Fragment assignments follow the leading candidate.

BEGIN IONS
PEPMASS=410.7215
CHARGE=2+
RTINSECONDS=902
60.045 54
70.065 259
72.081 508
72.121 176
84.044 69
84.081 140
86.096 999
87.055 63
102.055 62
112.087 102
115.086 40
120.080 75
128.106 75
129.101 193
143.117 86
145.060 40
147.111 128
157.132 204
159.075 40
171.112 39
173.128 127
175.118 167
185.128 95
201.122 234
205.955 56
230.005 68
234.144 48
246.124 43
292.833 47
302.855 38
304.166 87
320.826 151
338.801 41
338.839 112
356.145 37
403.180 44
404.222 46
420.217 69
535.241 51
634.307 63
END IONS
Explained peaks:
immonium L/I 86.10
b2 201.12
y1-18 129.10
immonium K-17 84.08
y1 147.11
a2 173.13
immonium E-18 84.04
immonium E 102.06
immonium S 60.05
y2 234.14
Ranked matches:
  LSEGSLSK (85%)
Mods: none
Elemental formula: C34H61N9O14
Error: -6.5 ppm
Protein: Ribonuclease 3 (rnc, A0A0K2G815)
Location: 77-84
Order not shown by the fragments: L1-S2, E3-L6

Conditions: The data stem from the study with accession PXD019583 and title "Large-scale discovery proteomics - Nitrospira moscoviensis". The sample was sourced from Nitrospira moscoviensis. Sample conditions: run type: fraction series; strain: M-1; genome: NZ_CP011801.1; material: cells; medium: NOB mineral salts medium with nitrite; setting: membrane bioreactor, steady state; extract: soluble protein fraction, high pH reversed-phase fractionated; fraction: high pH fraction 1. Peptides were produced with trypsin as the protease. Source instrument: Q Exactive.